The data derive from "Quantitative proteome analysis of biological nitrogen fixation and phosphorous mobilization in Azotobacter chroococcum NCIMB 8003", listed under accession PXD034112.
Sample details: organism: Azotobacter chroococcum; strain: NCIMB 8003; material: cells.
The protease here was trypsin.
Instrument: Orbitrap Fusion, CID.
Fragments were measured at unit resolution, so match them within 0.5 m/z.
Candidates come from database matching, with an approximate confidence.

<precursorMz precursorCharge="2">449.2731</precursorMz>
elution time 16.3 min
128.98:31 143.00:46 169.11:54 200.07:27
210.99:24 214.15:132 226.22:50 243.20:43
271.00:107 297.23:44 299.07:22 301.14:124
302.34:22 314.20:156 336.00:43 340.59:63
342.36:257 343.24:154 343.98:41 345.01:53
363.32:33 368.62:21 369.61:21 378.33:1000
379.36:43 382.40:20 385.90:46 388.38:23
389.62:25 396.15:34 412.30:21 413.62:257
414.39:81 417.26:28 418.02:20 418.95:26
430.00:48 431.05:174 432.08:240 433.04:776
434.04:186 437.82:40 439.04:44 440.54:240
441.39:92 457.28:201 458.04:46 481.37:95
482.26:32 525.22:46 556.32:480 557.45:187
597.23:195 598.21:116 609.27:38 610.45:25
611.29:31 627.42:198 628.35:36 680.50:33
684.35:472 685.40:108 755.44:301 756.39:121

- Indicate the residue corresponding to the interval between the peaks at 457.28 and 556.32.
  Here the gap is 99.04, a match for valine (V) with its residue mass of 99.07.

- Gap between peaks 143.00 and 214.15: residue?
  The two peaks differ by 71.15; this matches alanine (A), residue mass 71.04.

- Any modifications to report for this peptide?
  Nope.

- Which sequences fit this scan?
  AAAGAVRPKG (99%)

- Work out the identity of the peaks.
  y3 = 301.14 | y4 = 457.28 | y5 = 556.32 | y6 = 627.42 | y7 = 684.35 | y8 = 755.44 | y8++ = 378.33 | b2 = 143.00 | b3 = 214.15 | b4 = 271.00 | b7 = 597.23 | a4 = 243.20 | y6++ or a5 = 314.20 | precursor-H2O++ = 440.54 | y5 M+1 = 557.45 | y6 M+1 = 628.35 | y7 M+1 = 685.40 | y8 M+1 = 756.39

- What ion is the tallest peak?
  The peak at m/z 378.33 is y8++: the last 8 residues (AGAVRPKG), charge 2+.

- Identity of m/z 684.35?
  The ion at m/z 684.35 is y7, corresponding to the last 7 residues (GAVRPKG), charge 1+.

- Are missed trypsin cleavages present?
  Number missed: 1, directly after K9.

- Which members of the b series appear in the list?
  b2, b3, b4 and b7.